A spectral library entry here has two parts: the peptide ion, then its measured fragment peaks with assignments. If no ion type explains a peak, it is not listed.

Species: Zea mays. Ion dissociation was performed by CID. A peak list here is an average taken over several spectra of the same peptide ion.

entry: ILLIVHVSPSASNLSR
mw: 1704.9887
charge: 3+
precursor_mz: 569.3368
mz_array: [340.26, 350.21, 463.30, 576.30, 577.79, 627.32, 647.34, 683.87, 734.37, 740.41, 796.95, 831.42, 900.44, 918.45, 1017.52, 1154.58]
intensity_array: [10.7, 7.6, 22.6, 18.8, 43.3, 20.0, 18.9, 21.3, 17.7, 100.0, 41.9, 53.2, 7.3, 76.8, 31.7, 14.5]
assignment: ["b3", "internal IVH", "internal LIVH", "y5", "y11++", "y12++", "y6", "y13++", "y7", "y14++", "y15++", "y8", "y9-H2O", "y9", "y10", "y11"]
Confidence in the match: confident, 99%